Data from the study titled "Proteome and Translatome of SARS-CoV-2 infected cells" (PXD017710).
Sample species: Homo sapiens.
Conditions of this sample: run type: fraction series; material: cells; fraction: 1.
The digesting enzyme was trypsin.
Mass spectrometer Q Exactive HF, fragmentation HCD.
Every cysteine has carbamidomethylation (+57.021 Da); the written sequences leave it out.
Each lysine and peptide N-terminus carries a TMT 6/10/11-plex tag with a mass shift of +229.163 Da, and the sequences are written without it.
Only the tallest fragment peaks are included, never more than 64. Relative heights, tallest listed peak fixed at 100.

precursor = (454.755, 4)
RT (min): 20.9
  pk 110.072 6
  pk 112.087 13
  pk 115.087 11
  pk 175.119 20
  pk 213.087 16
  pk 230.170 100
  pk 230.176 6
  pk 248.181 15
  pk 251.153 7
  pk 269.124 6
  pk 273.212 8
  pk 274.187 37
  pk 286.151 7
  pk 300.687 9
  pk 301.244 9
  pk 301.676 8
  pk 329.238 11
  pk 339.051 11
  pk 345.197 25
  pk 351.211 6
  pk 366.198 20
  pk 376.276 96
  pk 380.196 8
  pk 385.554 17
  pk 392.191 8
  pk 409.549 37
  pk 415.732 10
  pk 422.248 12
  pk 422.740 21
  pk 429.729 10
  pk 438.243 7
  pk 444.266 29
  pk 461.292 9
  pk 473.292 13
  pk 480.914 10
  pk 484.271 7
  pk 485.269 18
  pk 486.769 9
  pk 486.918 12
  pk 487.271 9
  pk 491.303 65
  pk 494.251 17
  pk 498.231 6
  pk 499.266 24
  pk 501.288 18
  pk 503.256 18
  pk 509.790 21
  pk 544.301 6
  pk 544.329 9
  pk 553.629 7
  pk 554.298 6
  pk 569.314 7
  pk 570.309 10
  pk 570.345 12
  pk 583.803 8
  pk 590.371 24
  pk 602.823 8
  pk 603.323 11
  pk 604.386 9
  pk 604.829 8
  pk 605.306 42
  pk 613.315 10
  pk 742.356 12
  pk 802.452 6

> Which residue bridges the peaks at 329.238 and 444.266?
The residue mass of aspartate (D) is 115.027, which matches the gap of 115.028.

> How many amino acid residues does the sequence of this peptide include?
11 amino acid residues.

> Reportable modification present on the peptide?
Nope.

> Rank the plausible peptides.
VDREERPDVDK
Conf.: 0.99

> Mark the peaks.
230.170 (whole tag); 376.276 (y1); 491.303 (y2); 605.306 (b8-NH3++); 409.549 (b8+++); 444.266 (b2); 499.266 (b6-NH3++); 590.371 (y3); 473.292 (y2-H2O); 112.087 (immonium R-NH3); 329.238 (b1); 480.914 (b10+++); 429.729 (b5++); 301.244 (a1); 300.687 (b3++); 802.452 (y5); 498.231 (ERPD internal); 544.301 (y7++)